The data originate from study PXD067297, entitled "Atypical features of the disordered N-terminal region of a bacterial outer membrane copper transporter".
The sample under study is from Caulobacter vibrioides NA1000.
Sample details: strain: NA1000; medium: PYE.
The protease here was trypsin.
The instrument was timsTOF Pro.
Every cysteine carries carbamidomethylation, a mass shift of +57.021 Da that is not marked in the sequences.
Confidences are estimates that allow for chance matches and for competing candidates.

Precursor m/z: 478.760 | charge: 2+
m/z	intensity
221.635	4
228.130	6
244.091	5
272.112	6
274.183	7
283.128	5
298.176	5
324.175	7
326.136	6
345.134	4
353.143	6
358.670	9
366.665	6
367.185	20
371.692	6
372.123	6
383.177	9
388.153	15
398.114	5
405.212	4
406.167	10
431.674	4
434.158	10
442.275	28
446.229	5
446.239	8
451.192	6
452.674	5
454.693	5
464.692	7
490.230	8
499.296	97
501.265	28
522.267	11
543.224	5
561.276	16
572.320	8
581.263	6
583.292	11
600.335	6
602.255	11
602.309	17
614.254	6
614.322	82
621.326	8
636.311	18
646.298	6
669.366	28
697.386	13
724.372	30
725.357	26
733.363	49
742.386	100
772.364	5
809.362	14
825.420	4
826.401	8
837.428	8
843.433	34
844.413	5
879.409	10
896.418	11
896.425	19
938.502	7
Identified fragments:
274.183 → y2+ +VR
442.275 → y4+ +PA
499.296 → y5+ +G
614.322 → y6+ +D
742.386 → y7+ +Q
371.692 → y7++
843.433 → y8+ +T
724.372 → y7-H2O+
725.357 → y7-NH3+
825.420 → y8-H2O+
826.401 → y8-NH3+
244.091 → int(QD)
Call: LTQDGPAVR
Probability: 99%
Mods: none
Molecular formula: C40H69N13O14
Monoisotopic mass: 955.5087 Da
Matched intensity: 45%
Bond coverage: 6 of 8
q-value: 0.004
Source protein: DNA polymerase I (polA, A0A0H3CCK5)
Position in protein: 15-23
Organism: Caulobacter vibrioides
Specificity: one end was not made by the enzyme
Order not fixed by the main ion series: P6-A7, V8-R9